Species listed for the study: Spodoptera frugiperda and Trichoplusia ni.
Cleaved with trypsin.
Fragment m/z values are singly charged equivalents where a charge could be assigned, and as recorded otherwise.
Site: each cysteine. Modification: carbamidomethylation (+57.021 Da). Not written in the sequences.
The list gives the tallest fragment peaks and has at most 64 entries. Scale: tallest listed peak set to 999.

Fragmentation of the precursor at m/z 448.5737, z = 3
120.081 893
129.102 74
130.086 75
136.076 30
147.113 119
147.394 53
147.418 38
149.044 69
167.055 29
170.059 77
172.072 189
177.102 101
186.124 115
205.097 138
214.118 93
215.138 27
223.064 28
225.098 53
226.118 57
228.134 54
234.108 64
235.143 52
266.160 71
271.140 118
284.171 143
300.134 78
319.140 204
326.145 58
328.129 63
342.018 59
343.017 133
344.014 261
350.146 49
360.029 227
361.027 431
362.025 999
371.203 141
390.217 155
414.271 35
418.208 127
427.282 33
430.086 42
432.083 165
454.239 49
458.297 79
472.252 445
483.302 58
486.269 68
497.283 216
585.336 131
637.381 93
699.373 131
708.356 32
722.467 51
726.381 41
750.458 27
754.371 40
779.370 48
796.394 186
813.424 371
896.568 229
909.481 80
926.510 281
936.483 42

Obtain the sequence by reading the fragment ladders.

The precursor's neutral mass is 1342.699 Da, given m/z 448.5737 and charge 3+.

In the y series, reading runs from the C-terminus and begins at water plus a proton (19.018):
y1 147.113: +128.095 = K
y2 284.171: +137.058 = H
y3 371.203: +87.032 = S
y4 472.252: +101.049 = T
y5 585.336: +113.084 = L/I
y6 699.373: +114.037 = N
y7 813.424: +114.051 = N
y8 926.510: +113.086 = L/I
From the last y ion up to MH+: 417.20 = a gap that this step does not resolve

b series, N-terminal end first, starting from the mass of a proton (1.007):
b2 205.097: +204.090 = possibly F + G (order not shown)
b3 319.140: +114.043 = N
b4 418.208: +99.068 = V

Putting the steps together: [gap 204.090]NVLNNLTSHK. This is not a full sequence. L = Leu or Ile.

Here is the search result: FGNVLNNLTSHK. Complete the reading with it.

- FG: calculated 204.090, observed 204.090
The peptide's calculated mass is 1342.699 Da.

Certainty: firm, 99%
Peak assignments: 147.113 -> y1+ | 284.171 -> y2+ | 371.203 -> y3+ | 472.252 -> y4+ | 585.336 -> y5+ | 699.373 -> y6+ | 813.424 -> y7+ | 926.510 -> y8+ | 205.097 -> b2+ | 319.140 -> b3+ | 418.208 -> b4+ | 129.102 -> y1-H2O+ | 130.086 -> y1-NH3+ | 266.160 -> y2-H2O+ | 454.239 -> y4-H2O+ | 796.394 -> y7-NH3+ | 909.481 -> y8-NH3+ | 177.102 -> a2+ | 390.217 -> a4+ | 172.072 -> internal GN | 186.124 -> internal NV-CO | 214.118 -> internal NV | 215.138 -> internal LT | 225.098 -> internal SH | 228.134 -> internal LN | 271.140 -> internal GNV | 326.145 -> internal TSH | 120.081 -> imm. F